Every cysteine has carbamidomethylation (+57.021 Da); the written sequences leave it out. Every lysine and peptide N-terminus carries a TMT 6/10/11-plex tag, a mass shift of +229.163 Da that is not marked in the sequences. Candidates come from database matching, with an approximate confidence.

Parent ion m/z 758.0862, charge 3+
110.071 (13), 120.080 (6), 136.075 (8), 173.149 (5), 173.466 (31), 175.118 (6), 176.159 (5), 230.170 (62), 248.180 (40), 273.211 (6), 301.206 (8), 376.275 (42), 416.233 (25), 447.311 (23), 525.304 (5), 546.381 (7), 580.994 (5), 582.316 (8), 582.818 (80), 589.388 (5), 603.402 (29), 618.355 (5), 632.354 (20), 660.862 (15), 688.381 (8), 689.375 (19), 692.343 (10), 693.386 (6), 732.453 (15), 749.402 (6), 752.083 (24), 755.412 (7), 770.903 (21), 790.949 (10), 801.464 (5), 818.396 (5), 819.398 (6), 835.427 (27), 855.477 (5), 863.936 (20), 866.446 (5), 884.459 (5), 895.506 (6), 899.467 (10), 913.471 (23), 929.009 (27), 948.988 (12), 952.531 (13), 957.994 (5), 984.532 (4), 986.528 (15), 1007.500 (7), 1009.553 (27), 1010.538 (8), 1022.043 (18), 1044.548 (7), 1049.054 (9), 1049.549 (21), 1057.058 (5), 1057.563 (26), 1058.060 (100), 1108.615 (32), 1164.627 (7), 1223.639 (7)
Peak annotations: 120.08 imm(F), 136.08 imm(Y), 230.17 intact tag, 273.21 a1, 301.21 b1, 376.28 y1, 416.23 b2, 447.31 y2, 525.30 b5(2+), 546.38 y3, 582.82 b6(2+), 603.40 y4, 632.35 b7(2+), 660.86 b8(2+), 689.38 b9(2+), 692.34 b4, 749.40 int. DFEK, 752.08 precursor-18(3+), 770.90 b10(2+), 790.95 y11(2+), 835.43 b11(2+), 855.48 y12(2+), 863.94 b12(2+), 895.51 y6, 913.47 b13(2+), 929.01 y13(2+), 948.99 b14(2+), 952.53 y7, 986.53 y14(2+), 1009.55 y8, 1108.62 y9, 1164.63 b6, 1223.64 y10
Rank 1: ADFEKDVGGYEGVAK [0.99]
Chemical formula: C94[13C]12H165N20[15N]3O31
Theoretical neutral mass: 2271.2355 Da
Precursor mass error: +0.5 ppm
Intensity explained: 61%
Protein match: Putative FMN binding protein (CTHT_0022230, G0S418)
Residues: 294-308
Organism: Chaetomium thermophilum
Residues whose order the peaks leave open: none

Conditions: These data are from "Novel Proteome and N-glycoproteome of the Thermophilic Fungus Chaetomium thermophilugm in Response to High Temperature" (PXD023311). Sample from Thermochaetoides thermophila. Recorded for this sample: strain: CGMCC 3.17990; material: mycelium; medium: CCM medium; time: 3 days growth; temperature: 30, 50 and 55 °C mixed in one TMT set; fraction: 13. Digested with trypsin. Spectra were recorded on Q Exactive Plus using HCD fragmentation.